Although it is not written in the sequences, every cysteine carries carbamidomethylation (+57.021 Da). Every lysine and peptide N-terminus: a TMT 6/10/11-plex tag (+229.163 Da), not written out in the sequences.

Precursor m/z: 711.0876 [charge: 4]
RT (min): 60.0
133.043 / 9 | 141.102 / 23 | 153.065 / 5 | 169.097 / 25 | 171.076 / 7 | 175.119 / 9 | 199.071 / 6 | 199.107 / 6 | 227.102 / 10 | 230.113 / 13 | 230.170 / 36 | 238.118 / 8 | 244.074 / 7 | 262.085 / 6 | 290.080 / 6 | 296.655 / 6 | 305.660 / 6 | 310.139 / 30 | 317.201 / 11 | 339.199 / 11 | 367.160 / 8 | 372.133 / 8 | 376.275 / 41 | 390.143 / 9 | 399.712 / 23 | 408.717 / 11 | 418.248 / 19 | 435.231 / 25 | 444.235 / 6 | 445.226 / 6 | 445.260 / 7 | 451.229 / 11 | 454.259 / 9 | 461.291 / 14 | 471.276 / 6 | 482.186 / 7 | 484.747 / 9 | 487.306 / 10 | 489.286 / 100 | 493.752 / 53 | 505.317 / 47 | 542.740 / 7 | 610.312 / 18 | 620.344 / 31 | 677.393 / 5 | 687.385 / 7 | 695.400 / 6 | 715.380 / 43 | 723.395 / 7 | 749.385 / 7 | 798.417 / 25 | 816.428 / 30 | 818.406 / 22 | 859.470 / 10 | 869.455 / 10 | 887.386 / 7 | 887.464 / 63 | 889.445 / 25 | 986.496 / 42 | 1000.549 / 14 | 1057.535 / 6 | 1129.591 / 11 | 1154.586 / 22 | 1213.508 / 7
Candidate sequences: {"STAPETAIECTQAPAPAS(ph)EDEK": "secure, 99%"}
Mods: phosphorylation on S18; Molecular formula: C110[13C]8H192N27[15N]2O47PS; Explained intensity: 77%; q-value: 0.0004; Protein: Chromodomain-helicase-DNA-binding protein 4 (CHD4, Q14839); Protein's organism: Homo sapiens; Neutral mass: 2840.321 Da; Order taken from the database: P4-E5, C10-A15, P16-S18
Annotation: 133.043 immonium C(cam) | 141.102 int(AP-CO) | 169.097 int(AP) | 199.107 int(PE-CO) | 227.102 int(PE) | 230.113 int(TQ) | 230.170 whole tag | 244.074 int(CT-H2O) | 262.085 int(CT) | 290.080 int(EC) | 317.201 b1 | 372.133 int(CTQ-H2O) | 376.275 y1 | 390.143 int(CTQ) | 418.248 b2 | 445.226 y6-H3PO4 2+ | 461.291 a3 | 471.276 b3-H2O | 487.306 y2-H2O | 489.286 b3 | 493.752 y7-H3PO4 2+ | 505.317 y2 | 542.740 y7 2+ | 620.344 y3 | 687.385 a5 | 715.380 b5 | 749.385 y4 | 798.417 b6-H2O | 816.428 b6 | 818.406 y5-H3PO4 | 859.470 a7 | 869.455 b7-H2O | 887.464 b7 | 889.445 y6-H3PO4 | 986.496 y7-H3PO4 | 1000.549 b8 | 1057.535 y8-H3PO4 | 1129.591 b9 | 1154.586 y9-H3PO4

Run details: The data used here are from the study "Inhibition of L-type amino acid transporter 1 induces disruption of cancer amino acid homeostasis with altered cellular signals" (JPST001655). The analysed material came from Homo sapiens. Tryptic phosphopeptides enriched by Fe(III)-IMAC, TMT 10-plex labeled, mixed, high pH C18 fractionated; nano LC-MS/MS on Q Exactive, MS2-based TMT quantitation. Conditions of this sample: material: biliary tract cancer cells; strain: KKU-055; time: 30 min; extract: Fe(III)-IMAC phosphopeptide enrichment. Proteins were proteolysed with trypsin. The data come from Q Exactive.